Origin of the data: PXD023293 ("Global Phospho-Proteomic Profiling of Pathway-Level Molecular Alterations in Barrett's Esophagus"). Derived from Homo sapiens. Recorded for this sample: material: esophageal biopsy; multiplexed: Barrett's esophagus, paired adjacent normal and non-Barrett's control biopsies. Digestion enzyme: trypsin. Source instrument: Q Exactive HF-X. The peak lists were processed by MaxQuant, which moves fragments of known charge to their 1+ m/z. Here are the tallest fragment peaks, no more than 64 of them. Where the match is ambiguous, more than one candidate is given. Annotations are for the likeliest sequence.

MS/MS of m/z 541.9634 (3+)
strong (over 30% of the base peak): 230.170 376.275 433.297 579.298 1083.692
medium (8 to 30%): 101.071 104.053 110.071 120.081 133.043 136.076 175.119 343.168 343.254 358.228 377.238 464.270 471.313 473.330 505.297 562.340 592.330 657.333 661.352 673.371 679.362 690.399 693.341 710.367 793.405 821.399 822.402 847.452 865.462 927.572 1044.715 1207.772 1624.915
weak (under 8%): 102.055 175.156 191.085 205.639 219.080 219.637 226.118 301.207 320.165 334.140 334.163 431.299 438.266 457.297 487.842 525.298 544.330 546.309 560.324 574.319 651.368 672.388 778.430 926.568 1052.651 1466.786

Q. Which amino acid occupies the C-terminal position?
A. Lysine (K).

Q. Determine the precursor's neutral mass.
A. First m/z − 1.00728, then × 3: 1622.868 Da.

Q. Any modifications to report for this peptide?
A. Yes. Reportable: a TMT 6/10/11-plex tag on the N-terminus and a TMT 6/10/11-plex tag on K10.

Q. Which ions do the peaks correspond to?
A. 376.275 [y1 +K(+229.16)]; 433.297 [y2 +G]; 562.340 [y3 +E]; 690.399 [y4 +Q]; 377.238 [b1 +(+229.16)-F]; 464.270 [b2 +S]; 579.298 [b3 +D]; 693.341 [b4 +N]; 821.399 [b5 +Q]; 544.330 [y3-18]; 672.388 [y4-18]; 673.371 [y4-17]; 793.405 [a5]; 101.071 [immonium Q]; 102.055 [immonium E]; 120.081 [immonium F]; 230.170 [tag ion]

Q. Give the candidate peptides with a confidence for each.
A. (+229.16)-FSDNQLQEGK(+229.16)
Reliability: near certain, 99%

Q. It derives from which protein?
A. Transgelin-2 (TAGLN2, P37802), residues 162 to 171.